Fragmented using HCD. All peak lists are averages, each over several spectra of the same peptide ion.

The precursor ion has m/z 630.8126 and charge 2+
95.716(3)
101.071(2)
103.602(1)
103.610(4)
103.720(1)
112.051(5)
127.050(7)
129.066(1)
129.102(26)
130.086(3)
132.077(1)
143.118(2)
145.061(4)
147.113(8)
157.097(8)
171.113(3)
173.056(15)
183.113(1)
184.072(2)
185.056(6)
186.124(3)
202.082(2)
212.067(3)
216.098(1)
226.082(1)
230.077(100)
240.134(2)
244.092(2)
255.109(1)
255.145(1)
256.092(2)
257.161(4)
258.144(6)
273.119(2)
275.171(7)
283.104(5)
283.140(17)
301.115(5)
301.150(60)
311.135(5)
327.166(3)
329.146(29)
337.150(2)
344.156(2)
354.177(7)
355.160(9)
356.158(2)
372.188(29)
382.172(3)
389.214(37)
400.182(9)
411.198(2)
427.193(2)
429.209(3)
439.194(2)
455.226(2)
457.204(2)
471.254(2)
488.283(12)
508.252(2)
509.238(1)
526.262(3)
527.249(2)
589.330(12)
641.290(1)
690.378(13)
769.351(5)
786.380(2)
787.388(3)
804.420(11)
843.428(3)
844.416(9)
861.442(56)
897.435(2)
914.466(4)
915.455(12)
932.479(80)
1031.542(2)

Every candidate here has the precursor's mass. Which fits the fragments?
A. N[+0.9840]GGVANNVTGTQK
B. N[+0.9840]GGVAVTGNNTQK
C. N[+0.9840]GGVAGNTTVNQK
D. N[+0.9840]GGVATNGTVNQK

C fits best. In terms of matched b and y ions, the counts are 9 for A, 9 for B, 15 for C and 12 for D.

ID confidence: 0.99
Identified fragments: y1 = 147.113, y2 = 275.171, y3 = 389.214, y4 = 488.283, y5 = 589.330, y6 = 690.378, y7 = 804.420, y8 = 861.442, y9 = 932.479, y10 = 1031.542, b2 = 173.056, b3 = 230.077, b4 = 329.146, b5 = 400.182, b6 = 457.204, y1-H2O = 129.102, y1-NH3 = 130.086, y2-H2O = 257.161, y2-NH3 = 258.144, y3-NH3 = 372.188, y4-NH3 = 471.254, y7-NH3 = 787.388, y8-H2O = 843.428, y8-NH3 = 844.416, y9-H2O = 914.466, y9-NH3 = 915.455, b3-H2O = 212.067, b4-H2O = 311.135, b5-H2O = 382.172, b6-H2O = 439.194, a2 = 145.061, a3 = 202.082, a4 = 301.150, a6 = 429.209, int. AG = 129.066, int. VA-CO = 143.118, int. GV = 157.097, int. VA = 171.113, int. NT = 216.098, int. GNT-H2O = 255.109, int. GNT = 273.119, int. AGNT = 344.156, imm. Q = 101.071